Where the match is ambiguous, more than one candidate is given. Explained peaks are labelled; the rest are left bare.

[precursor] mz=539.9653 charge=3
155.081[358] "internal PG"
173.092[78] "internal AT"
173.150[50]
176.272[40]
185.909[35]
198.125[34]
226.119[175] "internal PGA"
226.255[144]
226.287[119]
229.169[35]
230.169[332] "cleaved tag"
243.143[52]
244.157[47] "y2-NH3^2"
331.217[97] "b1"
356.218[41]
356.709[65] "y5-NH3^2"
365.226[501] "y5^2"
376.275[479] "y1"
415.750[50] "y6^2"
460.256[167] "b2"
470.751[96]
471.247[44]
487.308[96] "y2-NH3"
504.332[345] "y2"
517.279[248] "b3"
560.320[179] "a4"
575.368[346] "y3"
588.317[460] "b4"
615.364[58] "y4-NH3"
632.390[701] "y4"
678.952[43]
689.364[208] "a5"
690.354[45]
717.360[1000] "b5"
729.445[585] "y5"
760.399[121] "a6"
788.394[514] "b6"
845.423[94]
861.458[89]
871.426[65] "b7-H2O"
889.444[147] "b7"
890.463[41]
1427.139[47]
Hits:
#1 (tmt)-TEGAEATPGAQK(tmt)	very high, 99%
PTMs: a TMT 6/10/11-plex tag on the N-terminus and a TMT 6/10/11-plex tag on K12; Calculated monoisotopic mass: 1616.8775 Da; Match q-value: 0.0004; Protein: Gamma-interferon-inducible protein 16 (IFI16, Q16666); Species: Homo sapiens; Order not fixed by the main ion series: none

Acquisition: The sample was obtained from Homo sapiens. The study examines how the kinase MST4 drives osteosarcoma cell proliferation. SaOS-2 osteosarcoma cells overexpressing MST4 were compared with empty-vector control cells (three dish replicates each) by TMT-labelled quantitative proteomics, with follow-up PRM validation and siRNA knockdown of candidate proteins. Recorded for this sample: strain: SaOS-2; material: osteosarcoma cells; tmt mix: MST4 overexpression and empty vector control, three replicates each. Cleavage enzyme: trypsin. The instrument was Orbitrap Fusion, and the fragmentation method was HCD.